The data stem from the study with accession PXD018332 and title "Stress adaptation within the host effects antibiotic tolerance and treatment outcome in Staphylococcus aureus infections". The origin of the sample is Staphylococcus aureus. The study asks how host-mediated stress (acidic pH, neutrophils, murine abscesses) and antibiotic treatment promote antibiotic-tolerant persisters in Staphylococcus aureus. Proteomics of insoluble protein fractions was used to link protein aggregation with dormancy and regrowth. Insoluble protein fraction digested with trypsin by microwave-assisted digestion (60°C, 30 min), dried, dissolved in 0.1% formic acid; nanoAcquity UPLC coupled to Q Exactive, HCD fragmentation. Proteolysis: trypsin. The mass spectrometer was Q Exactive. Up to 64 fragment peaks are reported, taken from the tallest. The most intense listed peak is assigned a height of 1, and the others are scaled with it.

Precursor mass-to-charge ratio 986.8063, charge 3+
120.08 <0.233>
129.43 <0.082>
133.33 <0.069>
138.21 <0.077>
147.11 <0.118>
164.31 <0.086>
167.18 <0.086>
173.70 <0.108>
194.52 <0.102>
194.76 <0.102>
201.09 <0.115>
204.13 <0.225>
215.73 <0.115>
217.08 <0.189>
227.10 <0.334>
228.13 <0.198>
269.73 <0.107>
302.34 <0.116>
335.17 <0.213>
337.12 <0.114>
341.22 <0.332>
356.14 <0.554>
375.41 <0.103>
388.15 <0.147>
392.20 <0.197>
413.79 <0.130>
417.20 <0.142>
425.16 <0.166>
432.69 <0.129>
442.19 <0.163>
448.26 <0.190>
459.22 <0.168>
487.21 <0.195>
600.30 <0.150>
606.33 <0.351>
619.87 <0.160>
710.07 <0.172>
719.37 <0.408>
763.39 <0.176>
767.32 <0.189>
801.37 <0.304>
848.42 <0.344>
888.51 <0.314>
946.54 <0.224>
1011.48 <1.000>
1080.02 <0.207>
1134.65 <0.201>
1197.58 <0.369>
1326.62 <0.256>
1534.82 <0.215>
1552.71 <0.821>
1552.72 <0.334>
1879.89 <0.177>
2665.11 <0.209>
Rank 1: SENGVISNPFFLTPEESVYEAEALMGK
Reliability: secure
Other contenders: none in contention
Modified residues: none
Molecular formula: C132H200N30O45S
Explained intensity: 50%
Backbone bonds with an ion: 15 of 26
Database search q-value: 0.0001
Stretches of unproven order: S1-E2, N3-G4, S7-N8, P9-T13, P14-E15, S17-V18, A21-A23
Labelled peaks:
120.08 <0.233> [Imm-F]
129.43 <0.082> [?]
133.33 <0.069> [?]
138.21 <0.077> [?]
147.11 <0.118> [y1]
164.31 <0.086> [?]
167.18 <0.086> [?]
173.70 <0.108> [?]
194.52 <0.102> [?]
194.76 <0.102> [?]
201.09 <0.115> [?]
204.13 <0.225> [y2]
215.73 <0.115> [?]
217.08 <0.189> [b2]
227.10 <0.334> [?]
228.13 <0.198> [?]
269.73 <0.107> [?]
302.34 <0.116> [?]
335.17 <0.213> [y3]
337.12 <0.114> [?]
341.22 <0.332> [?]
356.14 <0.554> [int. PEE]
375.41 <0.103> [?]
388.15 <0.147> [b4]
392.20 <0.197> [int. PFF]
413.79 <0.130> [?]
417.20 <0.142> [?]
425.16 <0.166> [?]
432.69 <0.129> [?]
442.19 <0.163> [?]
448.26 <0.190> [y4]
459.22 <0.168> [a5]
487.21 <0.195> [b5]
600.30 <0.150> [b6]
606.33 <0.351> [int. PFFLT]
619.87 <0.160> [?]
710.07 <0.172> [?]
719.37 <0.408> [y7]
763.39 <0.176> [?]
767.32 <0.189> [?]
801.37 <0.304> [b8]
848.42 <0.344> [y8]
888.51 <0.314> [?]
946.54 <0.224> [?]
1011.48 <1.000> [y9]
1080.02 <0.207> [?]
1134.65 <0.201> [?]
1197.58 <0.369> [y11]
1326.62 <0.256> [y12]
1534.82 <0.215> [?]
1552.71 <0.821> [?]
1552.72 <0.334> [y14]
1879.89 <0.177> [?]
2665.11 <0.209> [?]